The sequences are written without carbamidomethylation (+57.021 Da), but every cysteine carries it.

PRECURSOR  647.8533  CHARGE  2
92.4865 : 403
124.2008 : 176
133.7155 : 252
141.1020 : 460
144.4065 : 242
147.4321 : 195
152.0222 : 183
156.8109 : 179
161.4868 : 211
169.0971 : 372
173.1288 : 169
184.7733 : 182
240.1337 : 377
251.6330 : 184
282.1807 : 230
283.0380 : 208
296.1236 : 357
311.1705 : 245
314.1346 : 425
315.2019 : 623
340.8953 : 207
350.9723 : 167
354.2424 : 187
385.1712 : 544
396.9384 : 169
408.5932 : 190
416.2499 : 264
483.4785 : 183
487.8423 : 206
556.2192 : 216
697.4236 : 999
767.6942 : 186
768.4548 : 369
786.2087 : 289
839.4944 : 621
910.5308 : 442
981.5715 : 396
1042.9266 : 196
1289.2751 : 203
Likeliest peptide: (ac)-SSPAAAAPLATPAK (confident, 99%)
Modified residues: acetylation on the N-terminus; Calculated mass: 1293.6929 Da; Cleavages seen: 7 of 13; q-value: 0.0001; From protein: Si:ch211-103n10.5 (A0A671UFC2); Precursor neutral mass: 1293.692 Da; Residues the ladder does not order: S1-P3, P8-A10, P12-K14
Annotation: 141.10 (internal PA-CO); 169.10 (internal PA); 240.13 (internal PAA); 282.18 (internal APL); 296.12 (b3-H2O); 311.17 (internal PAAA); 314.13 (b3); 315.20 (y3); 385.17 (b4); 416.25 (y4); 697.42 (y7); 768.45 (y8); 839.49 (y9); 910.53 (y10); 981.57 (y11)

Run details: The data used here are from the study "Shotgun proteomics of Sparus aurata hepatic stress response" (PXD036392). organism=Sparus aurata. Experimental condition: material: liver; trial: net handling; time: 45 days. Peptides were produced with trypsin as the protease. The measurements were made on Q Exactive.